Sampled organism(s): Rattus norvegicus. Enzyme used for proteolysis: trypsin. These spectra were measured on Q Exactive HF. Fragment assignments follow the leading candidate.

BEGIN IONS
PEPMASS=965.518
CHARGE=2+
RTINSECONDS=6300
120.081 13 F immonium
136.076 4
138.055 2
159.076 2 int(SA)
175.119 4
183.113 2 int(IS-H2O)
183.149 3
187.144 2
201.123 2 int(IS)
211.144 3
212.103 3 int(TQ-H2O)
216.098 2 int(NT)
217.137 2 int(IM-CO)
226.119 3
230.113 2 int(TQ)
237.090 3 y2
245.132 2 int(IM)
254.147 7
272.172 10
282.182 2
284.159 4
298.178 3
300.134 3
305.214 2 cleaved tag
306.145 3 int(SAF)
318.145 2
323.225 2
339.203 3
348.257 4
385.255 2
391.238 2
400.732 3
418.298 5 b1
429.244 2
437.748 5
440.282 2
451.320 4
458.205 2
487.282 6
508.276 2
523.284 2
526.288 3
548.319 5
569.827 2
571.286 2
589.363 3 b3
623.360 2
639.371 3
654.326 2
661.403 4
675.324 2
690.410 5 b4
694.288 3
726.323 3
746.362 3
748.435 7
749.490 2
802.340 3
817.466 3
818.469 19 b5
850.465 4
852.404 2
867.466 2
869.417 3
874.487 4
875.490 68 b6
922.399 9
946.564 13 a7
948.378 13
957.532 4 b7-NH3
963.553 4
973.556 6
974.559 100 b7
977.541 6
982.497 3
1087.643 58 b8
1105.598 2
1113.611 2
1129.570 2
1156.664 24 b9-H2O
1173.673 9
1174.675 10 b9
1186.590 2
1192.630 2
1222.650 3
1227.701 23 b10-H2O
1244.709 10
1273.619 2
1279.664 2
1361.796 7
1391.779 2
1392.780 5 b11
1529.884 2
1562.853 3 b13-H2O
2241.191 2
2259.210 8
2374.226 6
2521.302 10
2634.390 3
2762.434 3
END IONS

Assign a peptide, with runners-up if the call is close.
{"(tmtpro)-LGNTQGVISAFSTIMS": "99%"}